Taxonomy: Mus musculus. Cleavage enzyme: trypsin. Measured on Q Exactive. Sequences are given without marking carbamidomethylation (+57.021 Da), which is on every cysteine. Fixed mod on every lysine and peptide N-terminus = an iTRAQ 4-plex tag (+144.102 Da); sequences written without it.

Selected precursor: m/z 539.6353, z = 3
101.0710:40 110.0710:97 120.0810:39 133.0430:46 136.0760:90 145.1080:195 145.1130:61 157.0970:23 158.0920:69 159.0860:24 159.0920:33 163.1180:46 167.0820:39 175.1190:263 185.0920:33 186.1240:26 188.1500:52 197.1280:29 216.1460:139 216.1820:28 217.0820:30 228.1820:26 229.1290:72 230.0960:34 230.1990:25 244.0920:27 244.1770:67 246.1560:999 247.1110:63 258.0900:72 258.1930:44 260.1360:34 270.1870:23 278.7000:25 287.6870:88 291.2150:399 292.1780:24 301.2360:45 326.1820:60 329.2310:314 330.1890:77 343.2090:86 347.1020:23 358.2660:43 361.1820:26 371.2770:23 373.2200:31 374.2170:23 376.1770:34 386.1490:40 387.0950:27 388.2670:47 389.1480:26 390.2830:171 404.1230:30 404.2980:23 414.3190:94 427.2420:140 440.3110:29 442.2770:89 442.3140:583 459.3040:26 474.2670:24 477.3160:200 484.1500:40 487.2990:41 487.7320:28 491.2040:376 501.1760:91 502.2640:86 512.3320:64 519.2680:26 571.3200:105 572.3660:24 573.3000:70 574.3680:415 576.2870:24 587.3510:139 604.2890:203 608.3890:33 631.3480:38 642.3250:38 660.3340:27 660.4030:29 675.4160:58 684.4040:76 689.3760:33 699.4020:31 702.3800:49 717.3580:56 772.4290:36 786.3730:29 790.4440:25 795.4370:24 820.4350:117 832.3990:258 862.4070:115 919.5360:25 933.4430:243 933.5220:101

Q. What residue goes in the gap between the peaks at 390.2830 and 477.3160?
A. Observed 87.0330, residue mass 87.0320, matched to serine (S).

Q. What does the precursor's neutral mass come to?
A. The neutral mass is 1615.884 Da, from (m/z − 1.00728) × 3.

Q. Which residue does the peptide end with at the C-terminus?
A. K, that is, lysine.

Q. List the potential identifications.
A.
  AILPCQDTPSVK - confident, 99%

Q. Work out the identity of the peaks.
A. y1+ (291.2150), y2+ (390.2830), y3+ (477.3160), y4+ (574.3680), y4++ (287.6870), y5+ (675.4160), y6+ (790.4440), b1+ (216.1460), b2+ (329.2310), b3+ (442.3140), b5+ (699.4020), y3-H2O+ (459.3040), y6-H2O+ (772.4290), a1+ (188.1500), a2+ (301.2360), a3+ (414.3190), internal PCQ (386.1490), internal CQD (404.1230), internal PCQD (501.1760), immonium Q (101.0710), immonium C(cam) (133.0430), cleaved tag (145.1080)

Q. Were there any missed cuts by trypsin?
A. The peptide contains none.

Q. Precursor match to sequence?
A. The calculated m/z equals 539.6355; accordingly, the error equals -0.4 ppm.

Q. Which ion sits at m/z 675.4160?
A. The signal at m/z 675.4160 is annotated y5+: the last 5 residues (TPSVK), charge 1+.